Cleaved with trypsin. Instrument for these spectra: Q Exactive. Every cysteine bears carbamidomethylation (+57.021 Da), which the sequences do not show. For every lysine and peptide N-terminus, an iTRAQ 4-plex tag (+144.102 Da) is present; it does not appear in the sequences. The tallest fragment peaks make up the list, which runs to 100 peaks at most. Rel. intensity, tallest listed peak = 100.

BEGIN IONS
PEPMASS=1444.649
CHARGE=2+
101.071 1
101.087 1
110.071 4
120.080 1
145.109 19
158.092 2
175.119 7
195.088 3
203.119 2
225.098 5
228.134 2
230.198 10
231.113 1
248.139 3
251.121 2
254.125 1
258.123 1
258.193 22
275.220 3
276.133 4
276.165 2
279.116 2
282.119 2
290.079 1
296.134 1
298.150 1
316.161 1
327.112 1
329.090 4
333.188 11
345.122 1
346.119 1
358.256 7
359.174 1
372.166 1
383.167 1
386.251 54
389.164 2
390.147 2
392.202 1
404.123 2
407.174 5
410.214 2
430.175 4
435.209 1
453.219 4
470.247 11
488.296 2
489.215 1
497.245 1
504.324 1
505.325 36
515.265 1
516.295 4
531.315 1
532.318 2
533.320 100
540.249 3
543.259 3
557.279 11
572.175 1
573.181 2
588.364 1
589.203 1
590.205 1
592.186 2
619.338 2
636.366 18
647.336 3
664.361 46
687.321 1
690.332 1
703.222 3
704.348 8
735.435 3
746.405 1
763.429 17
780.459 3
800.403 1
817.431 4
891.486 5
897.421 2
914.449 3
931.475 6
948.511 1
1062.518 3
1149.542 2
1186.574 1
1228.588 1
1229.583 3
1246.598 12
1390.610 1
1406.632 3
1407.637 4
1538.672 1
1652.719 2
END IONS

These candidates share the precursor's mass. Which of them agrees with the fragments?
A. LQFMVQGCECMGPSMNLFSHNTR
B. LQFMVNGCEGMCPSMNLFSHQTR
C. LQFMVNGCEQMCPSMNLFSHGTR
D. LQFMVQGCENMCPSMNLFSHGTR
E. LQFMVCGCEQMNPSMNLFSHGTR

LQFMVQGCENMCPSMNLFSHGTR, candidate D. Series b and y, matched ions: 9 for A, 7 for B, 17 for C, 19 for D and 16 for E.

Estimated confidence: very high
Peaks accounted for: 101.07 immonium Q | 110.07 immonium H | 120.08 immonium F | 145.11 intact tag | 158.09 y1-17 | 175.12 y1 | 195.09 internal HG | 225.10 internal SH | 228.13 internal VQ | 230.20 a1 | 248.14 internal QF-28 | 251.12 internal FM-28 | 258.19 b1 | 276.13 internal QF | 276.17 y2 | 279.12 internal FM | 282.12 internal SHG | 290.08 internal CE | 296.13 internal HGT | 316.16 y3-17 | 327.11 internal CPS-18 | 333.19 y3 | 345.12 internal CPS | 346.12 internal QGC | 358.26 a2 | 359.17 internal MVQ | 372.17 internal FSH | 383.17 internal SHGT | 386.25 b2 | 404.12 internal CEN | 407.17 internal QFM | 430.18 internal PSMN | 453.22 y4-17 | 470.25 y4 | 505.33 a3 | 516.30 b3-17 | 533.32 b3 | 540.25 y5-17 | 543.26 internal PSMNL | 557.28 y5 | 636.37 a4 | 647.34 b4-17 | 664.36 b4 | 687.32 y6-17 | 690.33 internal PSMNLF | 704.35 y6 | 735.44 a5 | 746.41 b5-17 | 763.43 b5 | 800.40 y7-17 | 817.43 y7 | 891.49 b6 | 914.45 y8-17 | 931.48 y8 | 948.51 b7 | 1062.52 y9 | 1149.54 y10 | 1228.59 y11-18 | 1229.58 y11-17 | 1246.60 y11 | 1406.63 y12 | 1407.64 y12 iso1